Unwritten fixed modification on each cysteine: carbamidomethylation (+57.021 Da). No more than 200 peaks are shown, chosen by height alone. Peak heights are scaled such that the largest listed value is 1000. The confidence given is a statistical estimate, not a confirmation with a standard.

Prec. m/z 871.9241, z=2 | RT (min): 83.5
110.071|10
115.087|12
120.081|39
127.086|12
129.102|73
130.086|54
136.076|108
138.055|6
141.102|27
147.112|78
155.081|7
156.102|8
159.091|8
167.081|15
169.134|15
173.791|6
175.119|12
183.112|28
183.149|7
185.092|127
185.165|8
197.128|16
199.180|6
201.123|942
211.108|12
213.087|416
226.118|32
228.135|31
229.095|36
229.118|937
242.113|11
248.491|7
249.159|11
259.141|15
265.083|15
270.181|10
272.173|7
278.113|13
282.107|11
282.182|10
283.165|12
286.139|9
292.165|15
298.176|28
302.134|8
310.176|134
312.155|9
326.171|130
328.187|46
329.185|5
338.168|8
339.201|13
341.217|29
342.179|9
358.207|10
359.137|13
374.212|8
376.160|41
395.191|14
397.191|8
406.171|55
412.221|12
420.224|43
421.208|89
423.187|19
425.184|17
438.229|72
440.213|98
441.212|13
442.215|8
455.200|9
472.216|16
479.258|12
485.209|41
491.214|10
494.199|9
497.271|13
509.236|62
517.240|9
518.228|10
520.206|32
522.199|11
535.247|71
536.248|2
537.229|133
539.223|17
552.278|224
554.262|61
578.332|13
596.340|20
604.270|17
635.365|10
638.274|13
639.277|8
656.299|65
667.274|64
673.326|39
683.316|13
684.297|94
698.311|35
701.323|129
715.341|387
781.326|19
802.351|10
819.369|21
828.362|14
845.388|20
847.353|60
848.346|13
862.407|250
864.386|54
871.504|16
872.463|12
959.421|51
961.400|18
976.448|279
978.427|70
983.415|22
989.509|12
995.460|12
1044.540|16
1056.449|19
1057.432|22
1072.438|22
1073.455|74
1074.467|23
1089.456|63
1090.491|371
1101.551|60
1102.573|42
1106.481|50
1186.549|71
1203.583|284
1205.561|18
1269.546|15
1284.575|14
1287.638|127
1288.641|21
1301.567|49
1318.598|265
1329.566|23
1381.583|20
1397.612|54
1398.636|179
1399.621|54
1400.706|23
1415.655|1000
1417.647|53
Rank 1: DLVPDLNNFYNQYK
Reliability: almost certain, 99%
Chemical formula: C80H115N19O25
Calculated mass: 1741.8312 Da
Precursor error: +1.4 ppm
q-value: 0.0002
Organism: Apis mellifera
Peak assignments: 120.081 (F immonium), 129.102 (y1-H2O), 130.086 (y1-NH3), 136.076 (Y immonium), 147.112 (y1), 169.134 (internal VP-CO), 185.092 (internal PD-CO), 197.128 (internal VP), 201.123 (a2), 211.108 (b2-H2O), 213.087 (internal PD), 228.135 (internal LN), 229.118 (b2), 278.113 (internal YN), 292.165 (y2-H2O), 310.176 (y2), 312.155 (internal VPD), 326.171 (internal PDL), 328.187 (b3), 342.179 (internal LNN), 376.160 (internal NNF), 406.171 (internal YNQ), 420.224 (y3-H2O), 421.208 (y3-NH3), 425.184 (internal NFY), 438.229 (y3), 440.213 (internal PDLN), 535.247 (y4-NH3), 536.248 (y4-NH3 M+1), 539.223 (internal NNFY), 552.278 (y4), 698.311 (y5-NH3), 701.323 (internal PDLNNF), 715.341 (y5), 845.388 (y6-NH3), 862.407 (y6), 959.421 (y7-NH3), 976.448 (y7), 1073.455 (y8-NH3), 1074.467 (y8-NH3 M+1), 1090.491 (y8), 1186.549 (y9-NH3), 1203.583 (y9), 1301.567 (y10-NH3), 1318.598 (y10), 1398.636 (y11-NH3), 1415.655 (y11)

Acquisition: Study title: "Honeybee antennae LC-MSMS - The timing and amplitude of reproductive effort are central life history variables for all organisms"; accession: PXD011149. Origin (species): Apis mellifera. Digestion protease: trypsin. Instrument for these spectra: Q Exactive.